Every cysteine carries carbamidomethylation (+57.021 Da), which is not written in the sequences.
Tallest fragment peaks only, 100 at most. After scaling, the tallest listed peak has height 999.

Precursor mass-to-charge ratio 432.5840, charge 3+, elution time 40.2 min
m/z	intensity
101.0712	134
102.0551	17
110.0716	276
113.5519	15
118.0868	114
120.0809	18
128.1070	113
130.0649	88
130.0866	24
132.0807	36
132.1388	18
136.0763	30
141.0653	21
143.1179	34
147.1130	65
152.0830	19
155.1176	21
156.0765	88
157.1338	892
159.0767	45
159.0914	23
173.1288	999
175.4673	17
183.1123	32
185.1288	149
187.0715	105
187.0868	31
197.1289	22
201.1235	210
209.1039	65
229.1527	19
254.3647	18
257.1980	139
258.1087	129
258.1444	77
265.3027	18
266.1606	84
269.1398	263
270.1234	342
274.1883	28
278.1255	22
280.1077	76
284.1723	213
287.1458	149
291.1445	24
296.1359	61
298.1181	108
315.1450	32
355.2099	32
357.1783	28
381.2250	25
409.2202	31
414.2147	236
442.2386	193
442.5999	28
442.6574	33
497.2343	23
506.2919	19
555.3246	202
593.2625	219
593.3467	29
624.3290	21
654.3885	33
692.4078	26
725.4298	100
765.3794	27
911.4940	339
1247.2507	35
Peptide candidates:
* AITVGEAVLSAHK | 99%
Mods: none
Calculated monoisotopic mass: 1294.7245 Da
Precursor error: +4.4 ppm
Intensity explained: 41%
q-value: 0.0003
Protein match: Periplasmic binding protein domain-containing protein (HMPREF9195_00529, A0AA87NTS4)
Protein positions: 216-228
Peaks accounted for: 102.0551 is immonium E | 110.0716 is immonium H | 130.0866 is y1-17 | 147.1130 is y1 | 157.1338 is a2 | 185.1288 is b2 | 258.1087 is int GEA | 258.1444 is int TVG | 266.1606 is y2-18 | 278.1255 is int SAH-18 | 284.1723 is y2 | 296.1359 is int SAH | 355.2099 is y3 | 357.1783 is int VGEA | 409.2202 is int LSAH | 442.2386 is y4 | 555.3246 is y5 | 624.3290 is b7-18 | 654.3885 is y6 | 725.4298 is y7 | 911.4940 is y9

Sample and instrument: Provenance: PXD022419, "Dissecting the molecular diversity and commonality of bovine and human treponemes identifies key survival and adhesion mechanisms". Experimental condition: material: cell pellet. Proteins were subjected to digestion with trypsin. Spectra were acquired on Q Exactive.